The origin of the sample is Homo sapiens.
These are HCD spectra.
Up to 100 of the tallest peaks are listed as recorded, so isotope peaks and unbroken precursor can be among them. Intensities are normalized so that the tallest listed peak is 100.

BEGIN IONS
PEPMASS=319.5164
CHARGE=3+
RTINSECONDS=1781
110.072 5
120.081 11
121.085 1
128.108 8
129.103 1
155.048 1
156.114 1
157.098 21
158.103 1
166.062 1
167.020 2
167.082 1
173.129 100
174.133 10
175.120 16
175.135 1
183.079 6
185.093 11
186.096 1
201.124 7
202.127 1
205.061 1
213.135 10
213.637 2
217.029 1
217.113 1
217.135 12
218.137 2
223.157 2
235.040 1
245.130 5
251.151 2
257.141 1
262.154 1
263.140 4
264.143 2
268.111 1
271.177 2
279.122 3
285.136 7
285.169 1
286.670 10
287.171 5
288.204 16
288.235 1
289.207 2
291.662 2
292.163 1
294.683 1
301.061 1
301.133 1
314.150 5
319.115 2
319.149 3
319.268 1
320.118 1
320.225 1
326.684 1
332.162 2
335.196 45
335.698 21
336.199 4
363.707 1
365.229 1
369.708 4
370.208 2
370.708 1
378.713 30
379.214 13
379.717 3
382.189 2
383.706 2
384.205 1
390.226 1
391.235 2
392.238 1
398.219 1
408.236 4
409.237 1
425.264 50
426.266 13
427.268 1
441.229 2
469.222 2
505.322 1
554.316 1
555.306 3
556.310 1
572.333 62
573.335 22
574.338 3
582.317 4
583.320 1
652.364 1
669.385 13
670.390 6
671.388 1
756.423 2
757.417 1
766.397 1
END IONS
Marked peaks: 175.120 -> y1 +R; 288.204 -> y2 +I; 425.264 -> y3 +H; 213.135 -> y3++; 572.333 -> y4 +F; 286.670 -> y4++; 669.385 -> y5 +P; 335.196 -> y5++; 756.423 -> y6 +S; 378.713 -> y6++; 201.124 -> b2 +SI; 271.177 -> y2-NH3; 408.236 -> y3-NH3; 555.306 -> y4-NH3; 652.364 -> y5-NH3; 326.684 -> y5-NH3++; 369.708 -> y6-H2O++; 173.129 -> a2; 157.098 -> int. SP-CO; 167.082 -> int. SP-H2O; 185.093 -> int. SP; 217.135 -> int. PF-CO; 223.157 -> int. HI-CO; 245.130 -> int. PF; 251.151 -> int. HI; 257.141 -> int. FH-CO; 285.136 -> int. FH; 314.150 -> int. SPF-H2O; 332.162 -> int. SPF; 382.189 -> int. PFH; 398.219 -> int. FHI; 469.222 -> int. SPFH; 110.072 -> imm. H; 120.081 -> imm. F; 121.085 -> imm. F 13C; 158.103 -> int. SP-CO 13C; 174.133 -> a2 13C; 175.135 -> a2 13C2; 186.096 -> int. SP 13C; 202.127 -> b2 13C; 213.637 -> y3++ 13C; 218.137 -> int. PF-CO 13C; 287.171 -> y4++ 13C; 289.207 -> y2 13C; 335.698 -> y5++ 13C; 336.199 -> y5++ 13C2; 370.208 -> y6-H2O++ 13C; 370.708 -> y6-H2O++ 13C2; 379.214 -> y6++ 13C; 379.717 -> y6++ 13C2; 409.237 -> y3-NH3 13C; 426.266 -> y3 13C; 427.268 -> y3 13C2; 556.310 -> y4-NH3 13C; 573.335 -> y4 13C; 574.338 -> y4 13C2; 670.390 -> y5 13C; 671.388 -> y5 13C2
Possible sequences:
- SISPFHIR (99%)
Elemental formula: C44H69N13O11 | Monoisotopic mass: 955.5240 Da | Mass error: +3.6 ppm | Share of listed intensity explained: 90% | Cleavages seen: 6 of 7 | Source protein: Membrane-bound transcription factor site-2 protease (MBTPS2, O43462) | Organism: Homo sapiens | Observed mass: 955.527 Da | Order taken from the database: S1-I2